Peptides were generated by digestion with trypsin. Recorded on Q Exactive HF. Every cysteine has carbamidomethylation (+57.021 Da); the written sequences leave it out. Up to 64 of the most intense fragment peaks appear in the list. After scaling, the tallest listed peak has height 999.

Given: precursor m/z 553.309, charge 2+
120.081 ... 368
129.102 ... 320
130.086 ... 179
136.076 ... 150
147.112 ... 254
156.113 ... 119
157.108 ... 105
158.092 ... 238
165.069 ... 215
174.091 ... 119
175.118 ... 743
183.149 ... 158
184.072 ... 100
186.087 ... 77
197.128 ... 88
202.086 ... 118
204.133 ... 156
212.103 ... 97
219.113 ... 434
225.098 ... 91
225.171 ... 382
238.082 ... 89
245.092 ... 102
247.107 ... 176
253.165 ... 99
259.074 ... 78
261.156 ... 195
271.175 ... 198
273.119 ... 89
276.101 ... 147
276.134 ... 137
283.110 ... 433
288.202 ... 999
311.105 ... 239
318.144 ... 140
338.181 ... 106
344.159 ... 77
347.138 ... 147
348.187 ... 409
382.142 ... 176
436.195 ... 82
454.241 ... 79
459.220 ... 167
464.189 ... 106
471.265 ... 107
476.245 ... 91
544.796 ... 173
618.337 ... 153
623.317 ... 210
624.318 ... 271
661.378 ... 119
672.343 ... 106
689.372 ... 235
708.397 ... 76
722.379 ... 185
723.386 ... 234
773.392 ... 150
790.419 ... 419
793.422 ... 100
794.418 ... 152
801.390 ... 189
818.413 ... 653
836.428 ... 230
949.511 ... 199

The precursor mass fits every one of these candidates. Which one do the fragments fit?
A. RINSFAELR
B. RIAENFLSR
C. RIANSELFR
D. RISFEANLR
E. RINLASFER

Select A (RINSFAELR). Ion types: b and y; matched: 9 for A, 3 for B, 3 for C, 5 for D and 4 for E.

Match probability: 0.99
Fragment assignments: y1 175.118 | y2 288.202 | y6 722.379 | y7 836.428 | y8 949.511 | b4 471.265 | b5 618.337 | b6 689.372 | b7 818.413 | y1-H2O 157.108 | y1-NH3 158.092 | y2-NH3 271.175 | b2-NH3 253.165 | b4-NH3 454.241 | b6-NH3 672.343 | b7-NH3 801.390 | a6 661.378 | a7 790.419 | prec-NH3++ 544.796 | imm F 120.081
Looks chimeric with: M[+15.9949]YAVFQSGGK/2 at m/z 552.26, with y1 147.112 | y2 204.133 | y3 261.156 | b2 311.105 | y4 348.187 | b3 382.142 | y5 476.245 | y6 623.317 | y8 793.422